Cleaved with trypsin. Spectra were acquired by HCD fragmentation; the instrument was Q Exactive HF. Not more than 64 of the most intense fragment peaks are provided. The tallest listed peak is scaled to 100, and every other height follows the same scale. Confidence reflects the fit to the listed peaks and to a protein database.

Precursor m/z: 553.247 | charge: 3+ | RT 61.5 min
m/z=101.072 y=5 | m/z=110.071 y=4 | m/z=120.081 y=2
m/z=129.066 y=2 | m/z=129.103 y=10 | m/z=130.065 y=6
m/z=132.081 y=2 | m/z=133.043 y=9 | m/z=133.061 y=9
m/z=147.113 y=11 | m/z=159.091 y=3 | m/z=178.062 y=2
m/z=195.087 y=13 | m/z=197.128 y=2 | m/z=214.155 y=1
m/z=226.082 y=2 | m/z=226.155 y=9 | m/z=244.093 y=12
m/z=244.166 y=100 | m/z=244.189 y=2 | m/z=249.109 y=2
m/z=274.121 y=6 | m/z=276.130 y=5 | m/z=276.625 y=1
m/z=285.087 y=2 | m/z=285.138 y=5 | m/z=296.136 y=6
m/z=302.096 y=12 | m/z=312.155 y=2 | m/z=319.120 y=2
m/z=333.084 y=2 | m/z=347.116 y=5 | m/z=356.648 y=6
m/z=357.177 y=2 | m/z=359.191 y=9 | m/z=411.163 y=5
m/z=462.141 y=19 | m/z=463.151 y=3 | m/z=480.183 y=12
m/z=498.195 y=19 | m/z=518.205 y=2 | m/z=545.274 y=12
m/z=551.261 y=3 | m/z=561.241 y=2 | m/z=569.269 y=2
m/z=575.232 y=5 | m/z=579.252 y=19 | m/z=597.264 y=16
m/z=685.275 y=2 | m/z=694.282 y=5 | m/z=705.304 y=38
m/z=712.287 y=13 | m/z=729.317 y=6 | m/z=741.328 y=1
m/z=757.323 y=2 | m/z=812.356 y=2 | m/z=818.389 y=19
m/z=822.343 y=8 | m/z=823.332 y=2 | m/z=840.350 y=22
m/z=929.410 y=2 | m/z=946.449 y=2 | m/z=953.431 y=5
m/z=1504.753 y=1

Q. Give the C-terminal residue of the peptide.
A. K (lysine).

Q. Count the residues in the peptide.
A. A total of 14 residues.

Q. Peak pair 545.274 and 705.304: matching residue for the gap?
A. The residue matching the gap of 160.030 is cysteine (C) with carbamidomethylation, residue mass 160.031.

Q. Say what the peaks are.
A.
y2: 244.166
y5: 705.304
b8: 840.350
b5: 498.195
y6: 818.389
b6-18: 579.252
internal C(cam)WD: 462.141
b6: 597.264
b2: 195.087
b7: 712.287
internal DQ: 244.093
b5-18: 480.183
y4: 545.274
y1: 147.113
y1-18: 129.103
imm(C(cam)): 133.043
y2-18: 226.155
y3: 359.191
b8-18: 822.343
internal LC(cam): 274.121
b7^2: 356.648
b3: 296.136
b4: 411.163
internal C(cam)W: 347.116
imm(Q): 101.072
b9: 953.431
internal LC(cam)WD: 575.232
b7-18: 694.282
imm(H): 110.071
imm(W): 159.091
b8-17: 823.332
y7-17: 929.410
internal C(cam)W-28: 319.120
a6: 569.269
internal DQL: 357.177
y7: 946.449
a8: 812.356

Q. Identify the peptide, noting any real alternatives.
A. GHTDSVDQLC(cam)WDPK
Chance of being right: 0.99

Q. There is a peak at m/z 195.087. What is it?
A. m/z 195.087 corresponds to b2, i.e. the first 2 residues (GH), charge 1+.

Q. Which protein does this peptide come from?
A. THO complex subunit 3 (THO3, Q9FKT5), residues 64 to 77 (other genes whose proteins hold it: 3).

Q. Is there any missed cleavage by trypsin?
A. None present.

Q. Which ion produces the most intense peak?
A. m/z 244.166 = y2; the last 2 residues (PK), charge 1+.